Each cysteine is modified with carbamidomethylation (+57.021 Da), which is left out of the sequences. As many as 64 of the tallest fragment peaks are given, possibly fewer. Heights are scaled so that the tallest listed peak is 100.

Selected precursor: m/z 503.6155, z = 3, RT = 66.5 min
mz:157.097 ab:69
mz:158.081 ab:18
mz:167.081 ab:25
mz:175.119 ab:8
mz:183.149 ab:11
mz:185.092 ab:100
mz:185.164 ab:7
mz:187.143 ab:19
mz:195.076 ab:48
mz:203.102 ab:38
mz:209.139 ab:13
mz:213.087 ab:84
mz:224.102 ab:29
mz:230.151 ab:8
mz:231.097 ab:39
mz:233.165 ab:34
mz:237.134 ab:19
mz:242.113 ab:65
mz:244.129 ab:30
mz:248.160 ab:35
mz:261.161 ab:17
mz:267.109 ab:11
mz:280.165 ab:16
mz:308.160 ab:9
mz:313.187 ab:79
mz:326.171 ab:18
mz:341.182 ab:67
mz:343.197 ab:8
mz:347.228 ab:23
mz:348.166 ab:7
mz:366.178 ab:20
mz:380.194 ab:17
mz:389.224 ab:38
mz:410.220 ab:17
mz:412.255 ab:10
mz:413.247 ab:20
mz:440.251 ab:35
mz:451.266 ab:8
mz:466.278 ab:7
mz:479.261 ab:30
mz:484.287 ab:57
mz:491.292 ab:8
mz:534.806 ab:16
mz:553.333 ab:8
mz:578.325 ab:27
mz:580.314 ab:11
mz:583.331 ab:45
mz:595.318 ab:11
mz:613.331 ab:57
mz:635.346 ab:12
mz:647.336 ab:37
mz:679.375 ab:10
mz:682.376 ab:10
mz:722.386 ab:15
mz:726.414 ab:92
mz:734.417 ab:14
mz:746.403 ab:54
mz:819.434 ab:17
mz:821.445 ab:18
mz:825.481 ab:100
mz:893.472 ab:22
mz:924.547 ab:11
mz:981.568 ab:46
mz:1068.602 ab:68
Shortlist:
  ETLPSGVVIEHVTK (high, 99%)
Modified residues: none | Monoisotopic mass: 1507.8246 Da | Mass error: +0.0 ppm | Specificity: one end was not made by the enzyme | Order taken from the database: E1-T2, T13-K14
Peak identities:
int GV	157.097
int PS-H2O	167.081
int PS	185.092
a_2	203.102
int HV-CO	209.139
b_2-H2O	213.087
int PSG-H2O	224.102
y_2-H2O	230.151
b_2	231.097
int HV	237.134
int PSG	242.113
int SGV	244.129
y_2	248.160
int EH	267.109
b_3-H2O	326.171
int PSGV	341.182
int SGVV	343.197
y_3	347.228
int EHV-H2O	348.166
int EHV	366.178
int IEH	380.194
y_11^3	389.224
y_7^2	413.247
int PSGVV	440.251
y_4-H2O	466.278
int VIEH	479.261
y_4	484.287
y_9^2	491.292
y_10^2	534.806
int PSGVVI	553.333
y_11^2	583.331
y_5-H2O	595.318
y_5	613.331
y_6	726.414
y_7	825.481
y_8	924.547
y_9	981.568
y_10	1068.602

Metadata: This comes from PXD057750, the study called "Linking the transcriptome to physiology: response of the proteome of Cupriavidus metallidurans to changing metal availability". The analysed material came from Cupriavidus metallidurans CH34. Sample conditions: medium: Tris-buffered mineral salt medium with sodium gluconate. Peptides were produced with trypsin as the protease. Setup: Orbitrap Exploris 480, HCD.